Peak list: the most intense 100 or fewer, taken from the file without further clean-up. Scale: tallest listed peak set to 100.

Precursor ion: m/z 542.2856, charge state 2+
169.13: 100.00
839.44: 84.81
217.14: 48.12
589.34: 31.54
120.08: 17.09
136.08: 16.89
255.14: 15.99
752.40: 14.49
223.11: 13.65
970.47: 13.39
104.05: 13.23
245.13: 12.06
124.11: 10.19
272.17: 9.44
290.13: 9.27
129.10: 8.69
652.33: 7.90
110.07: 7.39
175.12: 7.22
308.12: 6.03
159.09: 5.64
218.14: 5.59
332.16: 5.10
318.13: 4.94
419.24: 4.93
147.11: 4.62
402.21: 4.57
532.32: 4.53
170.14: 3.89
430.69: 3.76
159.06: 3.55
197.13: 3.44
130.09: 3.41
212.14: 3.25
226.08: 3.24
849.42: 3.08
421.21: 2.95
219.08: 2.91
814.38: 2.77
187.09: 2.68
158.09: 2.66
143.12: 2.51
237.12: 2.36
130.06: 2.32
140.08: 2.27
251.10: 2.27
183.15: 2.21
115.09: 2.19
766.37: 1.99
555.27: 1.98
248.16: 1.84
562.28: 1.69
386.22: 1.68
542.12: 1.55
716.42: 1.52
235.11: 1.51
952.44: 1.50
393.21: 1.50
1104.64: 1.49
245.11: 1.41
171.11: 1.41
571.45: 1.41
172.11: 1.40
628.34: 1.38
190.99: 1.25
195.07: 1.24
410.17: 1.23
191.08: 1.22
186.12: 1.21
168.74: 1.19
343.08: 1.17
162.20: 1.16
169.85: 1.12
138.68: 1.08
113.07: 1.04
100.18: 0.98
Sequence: LMSYGLFPR (0.99)
Mass error: -1.5 ppm | Cleavages seen: 8 of 8 | Protein match: Dihydroorotate dehydrogenase (quinone), mitochondrial (DASC09_035950, A0AAV5QNY5) | Neutral mass: 1082.557 Da | Residues the ladder does not order: none
Peak annotations: 104.05 = imm. M, 120.08 = imm. F, 136.08 = imm. Y, 143.12 = int(GL-CO), 158.09 = y1-NH3+, 171.11 = int(GL), 175.12 = y1+, 191.08 = int(MS-CO), 217.14 = a2+, 218.14 = a2+ 13C, 219.08 = int(MS), 223.11 = int(SY-CO), 245.13 = b2+, 251.10 = int(SY), 255.14 = y2-NH3+, 272.17 = y2+, 308.12 = int(SYG), 332.16 = b3+, 402.21 = y3-NH3+, 419.24 = y3+, 421.21 = int(SYGL), 532.32 = y4+, 589.34 = y5+, 752.40 = y6+, 839.44 = y7+, 970.47 = y8+

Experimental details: The sample under study is from Saccharomycopsis capsularis. Sample conditions: strain: CBS7262; material: cells; time: vegetative growth, 3 days; medium: YPD agar. Proteolysis was carried out with trypsin. Instrument = Q Exactive. Note that fragments of known charge are reported as if singly charged.